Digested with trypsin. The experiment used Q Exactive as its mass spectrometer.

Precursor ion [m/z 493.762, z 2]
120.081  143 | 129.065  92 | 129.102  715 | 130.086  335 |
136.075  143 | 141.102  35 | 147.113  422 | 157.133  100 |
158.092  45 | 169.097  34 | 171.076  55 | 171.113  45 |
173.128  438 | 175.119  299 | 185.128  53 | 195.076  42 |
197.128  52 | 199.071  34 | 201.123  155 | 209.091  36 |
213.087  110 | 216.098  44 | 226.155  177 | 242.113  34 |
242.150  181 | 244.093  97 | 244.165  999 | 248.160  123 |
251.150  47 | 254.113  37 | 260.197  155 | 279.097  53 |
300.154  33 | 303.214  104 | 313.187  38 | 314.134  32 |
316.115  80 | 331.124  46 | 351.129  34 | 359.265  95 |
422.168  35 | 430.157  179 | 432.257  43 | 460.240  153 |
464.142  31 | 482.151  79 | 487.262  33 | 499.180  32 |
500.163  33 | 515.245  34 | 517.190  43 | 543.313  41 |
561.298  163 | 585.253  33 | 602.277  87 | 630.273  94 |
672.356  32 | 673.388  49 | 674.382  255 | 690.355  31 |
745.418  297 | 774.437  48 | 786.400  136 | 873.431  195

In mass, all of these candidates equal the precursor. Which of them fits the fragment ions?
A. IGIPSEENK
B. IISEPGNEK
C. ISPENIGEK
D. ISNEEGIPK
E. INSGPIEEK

Candidate D. Series b and y, matched ions: 3 for A, 2 for B, 4 for C, 8 for D and 3 for E.

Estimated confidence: secure
What each peak is:
147.113: y_1
244.165: y_2
543.313: y_5
672.356: y_6
786.400: y_7
873.431: y_8
201.123: b_2
630.273: b_6
129.102: y_1-H2O
130.086: y_1-NH3
226.155: y_2-H2O
173.128: a_2
602.277: a_6
300.154: internal-EGI
316.115: internal-EEG
331.124: internal-SNE
430.157: internal-NEEG